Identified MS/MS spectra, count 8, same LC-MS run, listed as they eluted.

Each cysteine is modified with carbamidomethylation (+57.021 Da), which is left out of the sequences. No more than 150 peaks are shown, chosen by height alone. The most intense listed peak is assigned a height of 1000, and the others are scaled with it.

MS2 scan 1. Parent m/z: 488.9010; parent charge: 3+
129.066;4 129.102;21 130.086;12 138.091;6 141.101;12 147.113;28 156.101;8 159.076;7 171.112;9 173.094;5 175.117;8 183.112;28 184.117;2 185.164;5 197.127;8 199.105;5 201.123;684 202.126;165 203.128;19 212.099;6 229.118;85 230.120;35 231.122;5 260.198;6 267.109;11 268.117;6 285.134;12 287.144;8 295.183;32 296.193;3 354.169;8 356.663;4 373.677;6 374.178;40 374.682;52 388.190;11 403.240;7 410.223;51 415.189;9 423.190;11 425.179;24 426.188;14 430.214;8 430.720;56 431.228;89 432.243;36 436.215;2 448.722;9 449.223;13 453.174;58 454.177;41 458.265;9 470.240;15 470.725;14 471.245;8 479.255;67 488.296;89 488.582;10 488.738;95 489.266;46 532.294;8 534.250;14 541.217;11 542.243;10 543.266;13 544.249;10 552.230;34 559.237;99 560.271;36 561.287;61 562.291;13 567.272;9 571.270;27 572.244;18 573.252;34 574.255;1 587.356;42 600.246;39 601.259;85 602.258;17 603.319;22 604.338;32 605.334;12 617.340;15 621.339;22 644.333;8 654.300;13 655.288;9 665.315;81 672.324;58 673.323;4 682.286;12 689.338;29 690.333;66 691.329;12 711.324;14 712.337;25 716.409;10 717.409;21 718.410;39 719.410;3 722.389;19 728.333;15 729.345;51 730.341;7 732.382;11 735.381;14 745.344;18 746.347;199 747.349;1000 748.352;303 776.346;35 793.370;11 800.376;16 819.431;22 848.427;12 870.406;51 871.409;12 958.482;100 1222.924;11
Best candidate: KEDADLQLEM[Oxidation]EK (highly likely)
Theoretical neutral mass: 1463.6814 Da | Bond coverage: 6 of 11 | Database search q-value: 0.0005
Peak assignments: 147.113 y1, 423.190 y3, 212.099 y3^2, 552.230 y4, 665.315 y5, 793.370 y6, 559.237 b5, 672.324 b6, 800.376 b7, 129.102 y1-18, 130.086 y1-17, 776.346 y6-17, 388.190 y6-18^2, 541.217 b5-18, 654.300 b6-18, 655.288 b6-17, 448.722 b8-17^2, 673.323 b6 13C

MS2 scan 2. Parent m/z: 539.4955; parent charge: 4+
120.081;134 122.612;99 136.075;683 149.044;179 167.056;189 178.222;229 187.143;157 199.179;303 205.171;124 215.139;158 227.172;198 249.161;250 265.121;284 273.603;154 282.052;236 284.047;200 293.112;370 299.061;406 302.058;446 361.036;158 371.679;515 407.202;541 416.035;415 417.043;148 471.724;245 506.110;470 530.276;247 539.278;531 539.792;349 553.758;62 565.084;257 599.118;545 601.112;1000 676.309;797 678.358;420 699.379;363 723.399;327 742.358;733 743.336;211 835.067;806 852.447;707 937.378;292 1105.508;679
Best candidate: QRFEDCTLYEAPDHM[Oxidation]VK (highly likely)
Theoretical neutral mass: 2153.9510 Da | Bond coverage: 7 of 16 | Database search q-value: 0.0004
Peak assignments: 530.276 y4, 742.358 y6, 371.679 y6^2, 407.202 y7^2, 471.724 y8^2, 1105.508 y9, 676.309 b5, 937.378 b7, 678.358 y6-64, 120.081 imm(F), 136.075 imm(Y)

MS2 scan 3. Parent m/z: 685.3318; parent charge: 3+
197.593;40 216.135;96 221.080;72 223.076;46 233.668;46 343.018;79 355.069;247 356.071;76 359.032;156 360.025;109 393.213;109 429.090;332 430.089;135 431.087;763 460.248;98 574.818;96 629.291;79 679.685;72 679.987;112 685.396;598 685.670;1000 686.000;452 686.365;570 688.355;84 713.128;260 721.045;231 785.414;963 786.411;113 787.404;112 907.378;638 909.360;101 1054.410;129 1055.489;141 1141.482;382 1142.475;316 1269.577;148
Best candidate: VREDEYDFSKPLDGQQK (highly likely)
Theoretical neutral mass: 2052.9752 Da | Bond coverage: 6 of 16 | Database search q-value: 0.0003
Peak assignments: 460.248 y4, 688.355 y6, 785.414 y7, 393.213 y7^2, 629.291 b5, 907.378 b7, 1141.482 b9, 1269.577 b10, 216.135 int. SK, 786.411 y7 13C

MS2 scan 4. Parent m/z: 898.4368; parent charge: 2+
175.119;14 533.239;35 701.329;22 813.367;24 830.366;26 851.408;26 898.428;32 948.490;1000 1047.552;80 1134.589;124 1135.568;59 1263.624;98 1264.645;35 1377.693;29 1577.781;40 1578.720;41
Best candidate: AM[Oxidation]SNLESVPGGYSALQR (highly likely)
Theoretical neutral mass: 1794.8570 Da | Bond coverage: 6 of 16 | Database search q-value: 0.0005
Peak assignments: 175.119 y1, 948.490 y9, 1047.552 y10, 1134.589 y11, 1263.624 y12, 1577.781 y15, 533.239 b5, 830.366 b8-18, 898.428 precursor^2

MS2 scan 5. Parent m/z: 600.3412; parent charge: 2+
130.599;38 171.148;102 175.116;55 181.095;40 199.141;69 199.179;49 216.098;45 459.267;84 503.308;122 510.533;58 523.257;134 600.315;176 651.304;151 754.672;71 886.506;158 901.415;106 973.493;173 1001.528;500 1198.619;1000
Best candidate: VVDSNLLIGNR (highly likely)
Theoretical neutral mass: 1198.6670 Da | Bond coverage: 4 of 10 | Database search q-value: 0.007
Peak assignments: 175.116 y1, 459.267 y4, 886.506 y8, 1001.528 y9, 199.141 b2, 171.148 a2

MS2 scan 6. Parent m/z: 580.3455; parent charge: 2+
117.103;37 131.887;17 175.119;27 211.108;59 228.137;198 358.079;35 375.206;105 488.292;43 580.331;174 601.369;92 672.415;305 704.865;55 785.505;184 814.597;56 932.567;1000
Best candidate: VQFLAIEIAR (almost certain)
Theoretical neutral mass: 1158.6761 Da | Bond coverage: 6 of 9 | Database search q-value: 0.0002
Peak assignments: 175.119 y1, 601.369 y5, 932.567 y8, 228.137 b2, 375.206 b3, 488.292 b4, 672.415 b6, 211.108 b2-17

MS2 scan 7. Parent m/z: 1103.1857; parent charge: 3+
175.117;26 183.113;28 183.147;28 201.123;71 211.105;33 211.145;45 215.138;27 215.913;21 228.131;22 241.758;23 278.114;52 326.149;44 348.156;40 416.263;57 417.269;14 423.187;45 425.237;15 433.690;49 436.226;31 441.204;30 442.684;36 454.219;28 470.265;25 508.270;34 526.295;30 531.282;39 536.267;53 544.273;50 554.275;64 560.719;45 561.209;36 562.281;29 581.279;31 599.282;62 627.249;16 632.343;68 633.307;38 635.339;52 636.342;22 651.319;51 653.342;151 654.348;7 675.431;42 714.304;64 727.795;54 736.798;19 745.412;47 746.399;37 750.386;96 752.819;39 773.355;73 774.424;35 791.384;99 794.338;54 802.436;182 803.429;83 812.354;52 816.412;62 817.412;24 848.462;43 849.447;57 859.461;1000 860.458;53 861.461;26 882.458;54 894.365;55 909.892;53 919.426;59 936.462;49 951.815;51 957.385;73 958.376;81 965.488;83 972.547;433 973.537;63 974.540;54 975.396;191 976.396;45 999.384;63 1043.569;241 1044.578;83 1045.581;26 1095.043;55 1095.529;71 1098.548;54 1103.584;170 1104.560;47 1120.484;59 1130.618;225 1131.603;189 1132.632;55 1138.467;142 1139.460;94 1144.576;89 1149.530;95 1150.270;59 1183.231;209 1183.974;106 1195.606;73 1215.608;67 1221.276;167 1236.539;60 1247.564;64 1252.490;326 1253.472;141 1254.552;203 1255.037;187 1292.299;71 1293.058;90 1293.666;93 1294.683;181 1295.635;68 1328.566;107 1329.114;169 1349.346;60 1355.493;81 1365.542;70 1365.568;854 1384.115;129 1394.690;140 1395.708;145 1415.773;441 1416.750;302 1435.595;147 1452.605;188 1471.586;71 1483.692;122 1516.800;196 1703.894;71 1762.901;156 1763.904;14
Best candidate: EVDPLVYNM[Oxidation]SHEDPGDVTYSAIGGLTDQIR (highly likely)
Theoretical neutral mass: 3306.5351 Da | Bond coverage: 16 of 29 | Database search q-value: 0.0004
Peak assignments: 175.117 y1, 416.263 y3, 531.282 y4, 632.343 y5, 745.412 y6, 802.436 y7, 859.461 y8, 972.547 y9, 1043.569 y10, 1130.618 y11, 1293.666 y12, 1762.901 y17, 441.204 b4, 554.275 b5, 653.342 b6, 816.412 b7, 211.105 b2-18, 423.187 b4-18, 536.267 b5-18, 635.339 b6-18, 201.123 a2, 228.131 int. IGG, 425.237 int. VDPL, 417.269 y3 13C, 636.342 b6-18 13C, 654.348 b6 13C, 817.412 b7 13C, 860.458 y8 13C, 861.461 y8 13C2, 1044.578 y10 13C, 1045.581 y10 13C2, 1763.904 y17 13C

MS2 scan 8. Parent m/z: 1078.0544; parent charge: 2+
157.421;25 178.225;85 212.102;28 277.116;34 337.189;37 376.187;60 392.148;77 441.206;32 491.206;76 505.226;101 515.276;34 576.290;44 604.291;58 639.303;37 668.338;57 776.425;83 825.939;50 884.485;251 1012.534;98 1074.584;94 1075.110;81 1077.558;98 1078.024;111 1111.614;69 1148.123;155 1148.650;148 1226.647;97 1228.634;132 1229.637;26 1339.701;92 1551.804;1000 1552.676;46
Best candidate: IDFEVPDLDVQPSLGNQLR (highly likely)
Theoretical neutral mass: 2154.0957 Da | Bond coverage: 8 of 18 | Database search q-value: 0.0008
Peak assignments: 884.485 y8, 1012.534 y9, 1111.614 y10, 1226.647 y11, 1339.701 y12, 1551.804 y14, 776.425 y14^2, 825.939 y15^2, 376.187 b3, 505.226 b4, 604.291 b5, 277.116 int. FE

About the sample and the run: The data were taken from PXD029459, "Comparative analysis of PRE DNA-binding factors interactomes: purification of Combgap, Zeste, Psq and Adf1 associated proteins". The sample was prepared from Drosophila melanogaster. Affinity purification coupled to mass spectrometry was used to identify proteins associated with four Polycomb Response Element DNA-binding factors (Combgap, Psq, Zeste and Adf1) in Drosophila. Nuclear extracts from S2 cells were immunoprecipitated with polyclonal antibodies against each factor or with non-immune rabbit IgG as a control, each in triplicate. Conditions of this sample: strain: S2 cells; material: nuclear extract; extract: immunoprecipitation eluate. Digestion enzyme: trypsin. What were the spectra measured on? Orbitrap Fusion Lumos.